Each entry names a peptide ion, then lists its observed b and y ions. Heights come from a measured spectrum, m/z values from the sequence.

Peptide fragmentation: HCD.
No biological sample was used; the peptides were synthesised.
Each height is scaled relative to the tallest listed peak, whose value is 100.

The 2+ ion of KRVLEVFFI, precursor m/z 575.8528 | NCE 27
132.102=10 = y1
279.170=54 = y2
285.203=1 = b2
313.703=1 = b5 2+
363.237=3 = b6 2+
426.239=4 = y3
436.771=28 = b7 2+
497.356=4 = b4
510.305=31 = b8 2+
626.398=12 = b5
725.467=28 = b6
872.535=100 = b7
1019.604=24 = b8
1022.603=1 = y8

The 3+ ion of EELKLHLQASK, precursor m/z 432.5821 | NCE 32
147.113=53 = y1
234.145=62 = y2
259.092=28 = b2
273.666=11 = y5 2+
305.182=67 = y3
342.195=69 = y6 2+
398.737=45 = y7 2+
433.241=65 = y4
462.785=77 = y8 2+
496.282=7 = b8 2+
519.327=43 = y9 2+
546.325=100 = y5
575.317=18 = b10 2+
583.848=9 = y10 2+
613.356=4 = b5
683.383=78 = y6
750.414=9 = b6
796.468=62 = y7
863.499=3 = b7
924.562=4 = y8

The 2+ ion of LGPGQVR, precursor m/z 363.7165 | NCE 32
171.113=8 = b2
175.119=14 = y1
274.187=7 = y2
278.664=88 = y5 2+
307.174=6 = y6 2+
402.246=12 = y3
459.267=100 = y4
556.320=45 = y5
613.342=73 = y6

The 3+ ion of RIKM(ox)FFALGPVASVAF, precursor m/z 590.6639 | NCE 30
166.086=100 = y1
237.123=39 = y2
270.192=3 = b2
336.192=1 = y3
455.752=2 = b7 2+
512.294=2 = b8 2+
540.805=26 = b9 2+
589.331=7 = b10 2+
638.865=28 = b11 2+
674.384=19 = b12 2+
717.900=21 = b13 2+
767.434=4 = b14 2+
802.953=3 = b15 2+
839.460=1 = b6
910.497=4 = b7
1023.581=4 = b8
1080.602=4 = b9

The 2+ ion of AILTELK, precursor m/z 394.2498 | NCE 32
147.113=29 = y1
185.128=38 = b2
260.197=67 = y2
298.213=2 = b3
302.189=1 = y5 2+
389.239=20 = y3
490.287=47 = y4
603.371=100 = y5
716.455=4 = y6

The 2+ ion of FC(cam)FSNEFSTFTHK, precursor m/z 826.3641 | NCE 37
147.113=16 = y1
284.172=68 = y2
308.106=100 = b2
385.219=48 = y3
455.175=5 = b3
532.288=26 = y4
633.336=22 = y5
720.367=32 = y6
867.436=29 = y7
996.479=14 = y8
1110.521=11 = y9
1197.553=22 = y10
1344.622=16 = y11